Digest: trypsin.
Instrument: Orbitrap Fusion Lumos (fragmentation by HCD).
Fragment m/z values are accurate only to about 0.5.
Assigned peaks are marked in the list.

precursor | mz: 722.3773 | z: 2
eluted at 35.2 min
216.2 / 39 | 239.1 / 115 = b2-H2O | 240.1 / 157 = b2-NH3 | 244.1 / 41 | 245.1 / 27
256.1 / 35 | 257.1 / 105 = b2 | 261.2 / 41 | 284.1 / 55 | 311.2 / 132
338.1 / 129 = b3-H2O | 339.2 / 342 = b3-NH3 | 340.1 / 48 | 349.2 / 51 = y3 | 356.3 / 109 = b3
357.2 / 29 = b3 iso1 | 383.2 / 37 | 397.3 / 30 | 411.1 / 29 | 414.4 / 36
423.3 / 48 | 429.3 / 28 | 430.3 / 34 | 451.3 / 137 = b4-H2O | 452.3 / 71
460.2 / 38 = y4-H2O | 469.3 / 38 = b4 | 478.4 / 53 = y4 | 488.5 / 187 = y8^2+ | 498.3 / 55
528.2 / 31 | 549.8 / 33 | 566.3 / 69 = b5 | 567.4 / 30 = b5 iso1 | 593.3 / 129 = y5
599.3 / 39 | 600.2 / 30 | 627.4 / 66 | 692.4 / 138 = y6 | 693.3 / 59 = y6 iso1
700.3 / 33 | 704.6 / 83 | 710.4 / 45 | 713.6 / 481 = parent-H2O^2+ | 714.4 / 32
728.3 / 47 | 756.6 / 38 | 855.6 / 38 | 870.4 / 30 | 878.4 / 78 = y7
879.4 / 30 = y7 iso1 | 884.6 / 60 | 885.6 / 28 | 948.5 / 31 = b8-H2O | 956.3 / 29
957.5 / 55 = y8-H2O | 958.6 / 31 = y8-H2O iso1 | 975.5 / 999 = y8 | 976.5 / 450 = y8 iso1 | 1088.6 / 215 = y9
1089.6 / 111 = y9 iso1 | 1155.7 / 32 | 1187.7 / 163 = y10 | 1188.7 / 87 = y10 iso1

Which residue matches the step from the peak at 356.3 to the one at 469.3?
The separation is 113.0, consistent with leucine or isoleucine (L/I) at residue mass 113.1.

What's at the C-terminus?
Lysine, written K.

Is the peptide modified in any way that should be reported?
No, none.

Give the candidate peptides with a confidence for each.
#1 QQVLPWVDETTK [almost certain, 99%]

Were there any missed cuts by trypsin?
No site was missed.